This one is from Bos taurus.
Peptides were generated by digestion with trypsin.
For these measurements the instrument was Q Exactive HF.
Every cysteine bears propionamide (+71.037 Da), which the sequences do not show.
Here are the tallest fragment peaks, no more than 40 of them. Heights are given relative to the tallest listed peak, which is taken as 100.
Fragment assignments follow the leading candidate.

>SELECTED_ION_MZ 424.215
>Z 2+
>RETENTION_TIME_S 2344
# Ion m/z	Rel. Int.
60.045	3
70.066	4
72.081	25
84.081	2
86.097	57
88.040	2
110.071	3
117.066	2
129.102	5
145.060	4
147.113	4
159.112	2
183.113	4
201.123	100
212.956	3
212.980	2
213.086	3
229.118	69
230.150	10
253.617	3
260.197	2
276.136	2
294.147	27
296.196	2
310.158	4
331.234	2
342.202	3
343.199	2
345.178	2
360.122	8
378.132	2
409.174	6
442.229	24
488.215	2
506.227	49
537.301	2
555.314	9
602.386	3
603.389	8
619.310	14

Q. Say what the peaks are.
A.
| m/z | ion |
|---|---|
| 147.113 | y1 |
| 294.147 | y2 |
| 409.174 | y3 |
| 506.227 | y4 |
| 253.617 | y4^2 |
| 619.310 | y5 |
| 310.158 | y5^2 |
| 229.118 | b2 |
| 342.202 | b3 |
| 129.102 | y1-18 |
| 230.150 | y2-64 |
| 276.136 | y2-18 |
| 345.178 | y3-64 |
| 442.229 | y4-64 |
| 488.215 | y4-18 |
| 555.314 | y5-64 |
| 88.040 | a1 |
| 201.123 | a2 |
| 213.086 | int(PD) |
| 360.122 | int(PDM(ox)) |
| 70.066 | imm. P |
| 84.081 | imm. K-17 |
| 86.097 | imm. L/I |

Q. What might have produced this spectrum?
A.
1. DLLPDM(ox)K	very strong, 99%

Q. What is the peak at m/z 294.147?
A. The signal at m/z 294.147 is annotated y2: the last 2 residues (MK), charge 1+.

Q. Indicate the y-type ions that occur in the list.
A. y1, y2, y3, y4 and y5.

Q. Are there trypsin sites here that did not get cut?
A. None.

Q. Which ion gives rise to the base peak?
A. You are looking at a2 at m/z 201.123, which corresponds to the first 2 residues (DL), charge 1+, minus CO.